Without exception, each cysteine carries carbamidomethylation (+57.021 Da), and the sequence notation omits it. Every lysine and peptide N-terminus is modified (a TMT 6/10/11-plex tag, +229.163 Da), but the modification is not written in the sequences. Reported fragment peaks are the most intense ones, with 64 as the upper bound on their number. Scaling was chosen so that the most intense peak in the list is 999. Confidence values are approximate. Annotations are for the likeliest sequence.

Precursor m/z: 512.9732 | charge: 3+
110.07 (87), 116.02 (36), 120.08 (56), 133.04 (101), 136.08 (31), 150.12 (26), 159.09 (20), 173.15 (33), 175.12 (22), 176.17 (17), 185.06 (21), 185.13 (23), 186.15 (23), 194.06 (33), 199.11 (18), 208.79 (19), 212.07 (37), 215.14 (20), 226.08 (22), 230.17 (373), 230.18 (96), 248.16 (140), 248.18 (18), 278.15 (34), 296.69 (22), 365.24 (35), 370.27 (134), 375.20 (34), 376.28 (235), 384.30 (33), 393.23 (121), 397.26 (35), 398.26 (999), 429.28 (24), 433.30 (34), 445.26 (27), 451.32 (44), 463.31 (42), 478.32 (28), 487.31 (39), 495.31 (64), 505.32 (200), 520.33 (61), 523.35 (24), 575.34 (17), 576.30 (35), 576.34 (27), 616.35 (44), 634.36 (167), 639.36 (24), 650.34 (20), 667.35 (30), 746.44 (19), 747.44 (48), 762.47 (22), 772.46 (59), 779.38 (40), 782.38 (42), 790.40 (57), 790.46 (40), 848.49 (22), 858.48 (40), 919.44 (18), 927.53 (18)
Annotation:
376.28,y1
505.32,y2
634.36,y3
747.44,y4
848.49,y5
398.26,b2
495.31,b3
790.46,b6
487.31,y2-H2O
616.35,y3-H2O
927.53,y6-H2O
772.46,b6-H2O
370.27,a2
762.47,a6
199.11,internal PT
215.14,internal TI
230.17,whole tag
Likeliest peptide: PAPPPTIEEK
Confidence: very strong
PTMs: only the fixed ones
Molecular formula: C65[13C]8H119N13[15N]2O20
Explained intensity: 58%
Cleavages seen: 7 of 9
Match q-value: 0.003
Protein match: Protein SON (SON, P18583)
Taxon: Homo sapiens
Precursor neutral mass: 1535.898 Da

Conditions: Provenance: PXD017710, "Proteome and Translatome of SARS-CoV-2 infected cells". The specimen is from Homo sapiens. Conditions of this sample: run type: fraction series; material: cells; fraction: 3. Digest: trypsin. The spectra come from Q Exactive HF, and fragmentation was by HCD.